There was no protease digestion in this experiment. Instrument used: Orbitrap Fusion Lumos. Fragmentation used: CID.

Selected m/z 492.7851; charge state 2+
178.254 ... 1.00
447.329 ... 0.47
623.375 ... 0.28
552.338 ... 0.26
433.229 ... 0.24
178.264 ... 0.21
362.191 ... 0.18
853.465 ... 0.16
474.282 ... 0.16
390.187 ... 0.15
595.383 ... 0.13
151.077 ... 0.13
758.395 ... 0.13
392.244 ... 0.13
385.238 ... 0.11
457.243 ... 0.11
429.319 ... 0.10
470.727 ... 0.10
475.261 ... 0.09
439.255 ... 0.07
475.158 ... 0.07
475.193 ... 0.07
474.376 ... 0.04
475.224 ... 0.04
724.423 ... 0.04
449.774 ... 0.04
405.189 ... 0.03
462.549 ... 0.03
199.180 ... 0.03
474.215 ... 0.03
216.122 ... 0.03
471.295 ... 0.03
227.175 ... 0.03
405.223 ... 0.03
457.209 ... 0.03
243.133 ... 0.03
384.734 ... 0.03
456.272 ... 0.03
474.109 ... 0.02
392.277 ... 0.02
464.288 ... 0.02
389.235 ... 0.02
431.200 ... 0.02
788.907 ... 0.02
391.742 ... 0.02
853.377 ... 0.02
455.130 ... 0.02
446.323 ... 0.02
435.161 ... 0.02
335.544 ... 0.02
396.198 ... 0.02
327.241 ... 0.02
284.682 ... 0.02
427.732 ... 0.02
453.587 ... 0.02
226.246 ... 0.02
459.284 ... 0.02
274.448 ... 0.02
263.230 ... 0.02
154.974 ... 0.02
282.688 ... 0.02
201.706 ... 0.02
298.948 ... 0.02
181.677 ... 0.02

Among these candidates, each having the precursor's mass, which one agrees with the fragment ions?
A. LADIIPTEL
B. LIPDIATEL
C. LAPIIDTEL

Answer: B

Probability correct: 99%
Interpreted peaks:
a2: 199.180
b2: 227.175
y2-H2O: 243.133
y3: 362.191
y4: 433.229
b4: 439.255
b5: 552.338
a6: 595.383
b6: 623.375
b7: 724.423
y7: 758.395
b8: 853.465